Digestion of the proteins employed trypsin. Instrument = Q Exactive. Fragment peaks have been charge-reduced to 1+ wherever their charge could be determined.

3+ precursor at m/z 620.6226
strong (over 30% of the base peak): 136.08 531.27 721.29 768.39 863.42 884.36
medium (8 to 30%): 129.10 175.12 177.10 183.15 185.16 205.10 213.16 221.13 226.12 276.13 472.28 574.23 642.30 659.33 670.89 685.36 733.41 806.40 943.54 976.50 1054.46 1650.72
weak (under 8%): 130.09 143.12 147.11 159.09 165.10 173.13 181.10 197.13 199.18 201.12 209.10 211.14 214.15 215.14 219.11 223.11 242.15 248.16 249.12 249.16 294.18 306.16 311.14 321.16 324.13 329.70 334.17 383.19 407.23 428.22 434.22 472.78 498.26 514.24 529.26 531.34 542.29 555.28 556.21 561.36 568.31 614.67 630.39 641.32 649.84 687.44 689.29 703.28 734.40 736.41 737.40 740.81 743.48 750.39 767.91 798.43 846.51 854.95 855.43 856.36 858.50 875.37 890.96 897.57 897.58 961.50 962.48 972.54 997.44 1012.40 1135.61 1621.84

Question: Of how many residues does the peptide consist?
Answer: The peptide has 15 residues.

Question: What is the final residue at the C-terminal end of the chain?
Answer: Arginine, R.

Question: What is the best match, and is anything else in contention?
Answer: AHDSYFYLGFQPQMR 99%

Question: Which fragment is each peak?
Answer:
- 531.27: y4
- 136.08: imm. Y
- 863.42: y7
- 721.29: b6
- 884.36: b7
- 1054.46: b9
- 659.33: y5
- 806.40: y6
- 175.12: y1
- 976.50: y8
- 205.10: internal-GF
- 177.10: internal-GF-CO
- 276.13: internal-FQ
- 226.12: internal-QP
- 642.30: y5-NH3
- 574.23: b5
- 514.24: y4-NH3
- 556.21: b5-H2O
- 209.10: b2
- 703.28: b6-H2O
- 324.13: b3
- 311.14: internal-YF
- 306.16: y2
- 997.44: b8
- 434.22: y3
- 856.36: a7
- 334.17: internal-YLG

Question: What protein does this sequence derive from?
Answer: Tetratricopeptide repeat protein 38 (NEMVEDRAFT_v1g141816, A7T1J3), residues 111 to 125.